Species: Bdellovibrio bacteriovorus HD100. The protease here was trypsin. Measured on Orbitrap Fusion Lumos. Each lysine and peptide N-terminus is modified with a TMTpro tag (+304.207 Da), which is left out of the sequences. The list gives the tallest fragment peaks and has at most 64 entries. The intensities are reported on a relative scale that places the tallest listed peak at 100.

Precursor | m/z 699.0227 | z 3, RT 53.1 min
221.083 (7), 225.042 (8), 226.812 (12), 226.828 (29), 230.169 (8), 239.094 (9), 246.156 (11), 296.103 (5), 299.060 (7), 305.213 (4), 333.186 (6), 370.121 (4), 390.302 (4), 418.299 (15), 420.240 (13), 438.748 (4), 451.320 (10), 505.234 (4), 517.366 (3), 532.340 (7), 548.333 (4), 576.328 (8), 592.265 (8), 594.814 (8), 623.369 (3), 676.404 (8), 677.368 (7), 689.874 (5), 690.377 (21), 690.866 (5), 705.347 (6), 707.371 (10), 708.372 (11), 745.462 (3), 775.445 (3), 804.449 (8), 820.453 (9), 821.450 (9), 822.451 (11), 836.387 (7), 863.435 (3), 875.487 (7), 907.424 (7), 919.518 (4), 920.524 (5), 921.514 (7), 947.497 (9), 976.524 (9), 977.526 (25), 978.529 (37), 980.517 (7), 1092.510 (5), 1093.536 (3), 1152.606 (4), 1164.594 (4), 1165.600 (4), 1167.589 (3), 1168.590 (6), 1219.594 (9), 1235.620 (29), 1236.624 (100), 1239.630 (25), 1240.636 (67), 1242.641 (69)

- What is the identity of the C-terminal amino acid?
  Arginine (R).

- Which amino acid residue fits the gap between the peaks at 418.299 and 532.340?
  Here the gap is 114.041, a match for asparagine (N) with its residue mass of 114.043.

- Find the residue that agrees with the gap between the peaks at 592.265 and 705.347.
  Gap: 113.082 | Match: leucine or isoleucine (L/I) | Residue mass: 113.084

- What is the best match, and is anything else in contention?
  LNTGNAQNAAMLSGDSAR - 99%

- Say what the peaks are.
  246.156 [y2]; 305.213 [cleaved tag]; 333.186 [y3]; 390.302 [a1]; 418.299 [b1]; 505.234 [y5]; 532.340 [b2]; 592.265 [y6]; 705.347 [y7]; 804.449 [b5]; 836.387 [y8]; 875.487 [b6]; 907.424 [y9]; 1092.510 [y11]; 1242.641 [b10-17]